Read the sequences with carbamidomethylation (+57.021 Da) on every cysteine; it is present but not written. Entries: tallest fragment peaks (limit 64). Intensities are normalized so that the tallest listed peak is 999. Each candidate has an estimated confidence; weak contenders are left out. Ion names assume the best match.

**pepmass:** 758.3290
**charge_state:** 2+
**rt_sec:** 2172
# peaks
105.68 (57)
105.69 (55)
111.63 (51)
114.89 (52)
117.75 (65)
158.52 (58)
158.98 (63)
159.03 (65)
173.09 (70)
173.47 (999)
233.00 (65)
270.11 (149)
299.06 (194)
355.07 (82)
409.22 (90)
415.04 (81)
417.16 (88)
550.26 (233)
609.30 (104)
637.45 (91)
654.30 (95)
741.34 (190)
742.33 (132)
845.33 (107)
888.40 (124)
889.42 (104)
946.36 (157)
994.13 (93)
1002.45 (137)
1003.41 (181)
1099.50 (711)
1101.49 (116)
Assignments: y3 +YAR (409.22); y5 +NM (654.30); y6 +S (741.34); y7 +F (888.40); y8 +N (1002.45); y9 +P (1099.50); y9 2+ (550.26); b2 +AT (173.09); b4 +DE (417.16); b3-H2O (270.11); b8-NH3 (845.33)
Top candidate: ATDEPNFSNMYAR 99%
Modifications: none | Monoisotopic mass: 1514.6460 Da | Bond coverage: 7 of 12 | Species: Schizosaccharomyces japonicus | Observed mass: 1514.643 Da | Residues whose order the peaks leave open: A1-T2, D3-E4, N9-M10, Y11-R13

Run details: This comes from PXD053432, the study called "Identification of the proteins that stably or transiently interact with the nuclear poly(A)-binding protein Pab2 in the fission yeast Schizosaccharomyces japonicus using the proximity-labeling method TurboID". The sample was prepared from Schizosaccharomyces japonicus. Recorded for this sample: material: vegetative cells; genotype: Pab2-TurboID fusion; treatment: bait: Pab2-TurboID proximity labeling; extract: streptavidin enrichment of biotinylated proteins. Protein digestion was performed with trypsin. The fragmentation method was HCD, and the measurements were made on Orbitrap Fusion.